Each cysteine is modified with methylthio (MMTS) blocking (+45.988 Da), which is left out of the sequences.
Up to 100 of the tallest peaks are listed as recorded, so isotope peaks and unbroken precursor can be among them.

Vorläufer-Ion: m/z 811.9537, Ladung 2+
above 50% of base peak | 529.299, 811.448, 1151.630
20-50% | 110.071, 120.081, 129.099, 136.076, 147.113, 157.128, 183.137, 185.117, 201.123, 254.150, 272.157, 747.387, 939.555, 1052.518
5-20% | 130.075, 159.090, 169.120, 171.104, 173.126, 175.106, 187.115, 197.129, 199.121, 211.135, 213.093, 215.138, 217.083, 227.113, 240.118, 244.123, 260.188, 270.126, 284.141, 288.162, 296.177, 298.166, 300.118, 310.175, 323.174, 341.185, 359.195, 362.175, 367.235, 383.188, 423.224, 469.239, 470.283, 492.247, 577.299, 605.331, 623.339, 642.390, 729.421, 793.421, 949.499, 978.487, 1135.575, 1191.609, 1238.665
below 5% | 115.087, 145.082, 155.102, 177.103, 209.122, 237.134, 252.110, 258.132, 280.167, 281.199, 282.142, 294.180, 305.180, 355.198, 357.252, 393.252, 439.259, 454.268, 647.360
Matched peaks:
* 147.113 = y1
* 529.299 = y5
* 642.390 = y6
* 729.421 = y7
* 939.555 = y9
* 470.283 = y9++
* 1151.630 = y11
* 1238.665 = y12
* 272.157 = b3
* 254.150 = b3-H2O
* 367.235 = b4-H2O
* 454.268 = b5-H2O
* 300.118 = internal SPD
* 355.198 = internal SIPG
* 423.224 = internal PDPI
* 623.339 = internal PDPISI
Best hit: ALSLSPDPISIPGDLK (99%)
Formula: C73H123N17O24
Theoretical neutral mass: 1621.8927 Da
Precursor mass error: +0.1 ppm
Explained intensity: 32%
Cleavages seen: 8 of 15
Neutral mass: 1621.893 Da

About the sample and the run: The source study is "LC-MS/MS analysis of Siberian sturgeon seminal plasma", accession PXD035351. Source species: Acipenser baerii. Proteomic characterisation of seminal plasma from mature male Siberian sturgeon after hormone-induced spermiation, combining gel-free LC-MS/MS with 2DE and blue native/SDS-PAGE. There are no experimental groups; six males were sampled and each sample was acquired over several MS1 scan ranges. Sample conditions: material: seminal plasma; treatment: LH-RH injection. Cleavage enzyme: trypsin. Data acquired on Orbitrap Exploris 480.